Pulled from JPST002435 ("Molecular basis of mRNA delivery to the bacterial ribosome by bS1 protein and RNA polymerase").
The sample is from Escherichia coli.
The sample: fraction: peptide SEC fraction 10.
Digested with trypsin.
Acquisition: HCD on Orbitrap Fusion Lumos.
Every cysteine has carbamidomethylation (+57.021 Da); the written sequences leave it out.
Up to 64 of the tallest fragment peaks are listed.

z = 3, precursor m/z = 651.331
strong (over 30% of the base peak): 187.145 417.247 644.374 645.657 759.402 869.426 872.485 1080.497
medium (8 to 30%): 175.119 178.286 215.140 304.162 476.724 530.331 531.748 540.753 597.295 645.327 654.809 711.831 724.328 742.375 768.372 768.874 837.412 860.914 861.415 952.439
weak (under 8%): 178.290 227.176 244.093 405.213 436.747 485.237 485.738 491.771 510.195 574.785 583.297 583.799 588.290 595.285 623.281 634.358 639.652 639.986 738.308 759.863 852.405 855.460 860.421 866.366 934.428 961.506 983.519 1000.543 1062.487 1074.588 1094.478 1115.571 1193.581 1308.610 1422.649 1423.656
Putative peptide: TLNEHELDQLDNIIER
How sure: confident
Alternatives: nothing close
Modified residues: none
Elemental formula: C82H134N24O31
Explained intensity: 88%
Backbone bonds with an ion: 12 of 15
Protein's organism: Escherichia coli
Order not shown by the fragments: T1-L2, N3-H5
Fragment assignments: 175.12: y1; 304.16: y2; 417.25: y3; 530.33: y4; 644.37: y5; 759.40: y6; 872.49: y7; 436.75: y7++; 1000.54: y8; 1115.57: y9; 869.43: y14++; 215.14: b2; 595.29: b5; 724.33: b6; 837.41: b7; 952.44: b8; 476.72: b8++; 1080.50: b9; 540.75: b9++; 1193.58: b10; 597.30: b10++; 1308.61: b11; 654.81: b11++; 1422.65: b12; 711.83: b12++; 768.37: b13++; 742.38: y6-NH3; 855.46: y7-NH3; 983.52: y8-NH3; 491.77: y8-H2O++; 860.42: y14-H2O++; 860.91: y14-NH3++; 934.43: b8-H2O; 1062.49: b9-H2O; 531.75: b9-H2O++; 588.29: b10-H2O++; 759.86: b13-NH3++; 187.15: a2; 645.33: parent-H2O+++; 645.66: parent-NH3+++; 227.18: internal-II; 244.09: internal-NE; 510.20: internal-NEHE; 768.87: b13++ 13C; 861.42: y14-NH3++ 13C; 1423.66: b12 13C